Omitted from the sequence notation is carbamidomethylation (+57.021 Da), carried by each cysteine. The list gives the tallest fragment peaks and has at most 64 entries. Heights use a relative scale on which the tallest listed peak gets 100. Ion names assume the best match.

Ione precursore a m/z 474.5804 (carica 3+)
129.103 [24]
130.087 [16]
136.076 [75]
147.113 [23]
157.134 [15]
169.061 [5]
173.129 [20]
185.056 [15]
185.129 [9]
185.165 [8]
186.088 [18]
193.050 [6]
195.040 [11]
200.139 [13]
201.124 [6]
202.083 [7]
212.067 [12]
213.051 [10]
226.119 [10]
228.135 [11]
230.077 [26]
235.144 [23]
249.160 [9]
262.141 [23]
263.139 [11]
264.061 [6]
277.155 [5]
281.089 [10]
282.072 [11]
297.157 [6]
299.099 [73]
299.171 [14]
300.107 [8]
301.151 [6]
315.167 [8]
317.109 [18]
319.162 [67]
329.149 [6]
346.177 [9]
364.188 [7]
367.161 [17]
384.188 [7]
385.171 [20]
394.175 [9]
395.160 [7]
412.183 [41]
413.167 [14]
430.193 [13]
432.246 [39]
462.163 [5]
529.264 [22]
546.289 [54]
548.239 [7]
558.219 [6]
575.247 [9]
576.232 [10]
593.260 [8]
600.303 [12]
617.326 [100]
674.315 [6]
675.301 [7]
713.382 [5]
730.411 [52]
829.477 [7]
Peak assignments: y1-H2O+ at 129.10 | y1-NH3+ at 130.09 | Y immonium at 136.08 | y1+ at 147.11 | int. LA-CO at 157.13 | int. SI-CO at 173.13 | int. LA at 185.13 | int. AN at 186.09 | int. NL-CO at 200.14 | int. SI at 201.12 | a2+ at 202.08 | b2-H2O+ at 212.07 | b2-NH3+ at 213.05 | int. NL at 228.14 | b2+ at 230.08 | int. YV-CO at 235.14 | int. IY-CO at 249.16 | y2+ at 262.14 | int. YV at 263.14 | int. IY at 277.16 | int. NSI-H2O at 297.16 | b3-H2O+ at 299.10 | int. LAN at 299.17 | y3-H2O+ at 301.15 | int. NSI at 315.17 | b3+ at 317.11 | y3+ at 319.16 | int. SIY-H2O at 346.18 | int. SIY at 364.19 | b4-H2O+ at 412.18 | b4-NH3+ at 413.17 | b4+ at 430.19 | y4+ at 432.25 | y5-NH3+ at 529.26 | y5+ at 546.29 | b5-H2O+ at 575.25 | b5-NH3+ at 576.23 | b5+ at 593.26 | y6-NH3+ at 600.30 | y6+ at 617.33 | b6-H2O+ at 674.32 | b6-NH3+ at 675.30 | y7-NH3+ at 713.38 | y7+ at 730.41 | y8+ at 829.48
Possible peptides: {"DNSIYVLANLGDK": "99%"}
Modifications: none; Chemical formula: C62H100N16O22; Precursor error: -0.3 ppm; Bond coverage: 11 of 12; Taxon: Homo sapiens; Precursor neutral mass: 1420.719 Da; Order not shown by the fragments: D1-N2

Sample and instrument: Source organism: Homo sapiens. Protein cleavage by trypsin. Fragmentation used: HCD.